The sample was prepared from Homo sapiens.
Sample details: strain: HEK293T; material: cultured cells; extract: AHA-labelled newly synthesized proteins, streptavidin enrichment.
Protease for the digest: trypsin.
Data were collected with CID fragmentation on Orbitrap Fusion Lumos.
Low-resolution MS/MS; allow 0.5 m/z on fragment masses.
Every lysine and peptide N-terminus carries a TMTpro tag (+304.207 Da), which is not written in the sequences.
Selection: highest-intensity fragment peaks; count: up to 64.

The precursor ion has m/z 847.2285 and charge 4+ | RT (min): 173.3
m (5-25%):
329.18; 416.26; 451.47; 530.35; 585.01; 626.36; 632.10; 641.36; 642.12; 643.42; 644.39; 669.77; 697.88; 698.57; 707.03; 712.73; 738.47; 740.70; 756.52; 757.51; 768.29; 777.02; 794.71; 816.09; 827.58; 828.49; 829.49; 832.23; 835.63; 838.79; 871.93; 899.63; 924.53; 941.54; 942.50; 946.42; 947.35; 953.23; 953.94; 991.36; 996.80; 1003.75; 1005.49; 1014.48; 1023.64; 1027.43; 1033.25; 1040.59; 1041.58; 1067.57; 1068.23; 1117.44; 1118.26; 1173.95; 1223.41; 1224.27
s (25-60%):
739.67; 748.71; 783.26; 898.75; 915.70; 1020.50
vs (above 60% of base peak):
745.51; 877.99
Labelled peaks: y3 at 329.18; y4 at 416.26; y5 at 530.35; y6 at 643.42; y7 at 756.52; y8 at 827.58; y9 at 941.54; y10 at 1040.59; y18^2+ at 946.42; y19^2+ at 996.80; b7^2+ at 585.01; b8^2+ at 641.36; b9^2+ at 697.88; b10^2+ at 748.71; b11^2+ at 777.02; b13^2+ at 898.75; b15^2+ at 1003.75; b15^3+ at 669.77; b16^2+ at 1067.57; b17^2+ at 1117.44; b17^3+ at 745.51; b18^2+ at 1173.95; b19^2+ at 1223.41; b19^3+ at 816.09; b21^3+ at 877.99; y6-NH3 at 626.36; y9-NH3 at 924.53; y10-NH3 at 1023.64; y6 M+1 at 644.39; y7 M+1 at 757.51; y9 M+1 at 942.50; y10 M+1 at 1041.58
Best hit: HAFEIIH(+15.99)LLTGENPLQVLVNAIINSGPR
Est. probability: 40%
Alternatives: H(+15.99)AFEIIHLLTGENPLQVLVNAIINSGPR [30%]
Precursor neutral mass: 3384.885 Da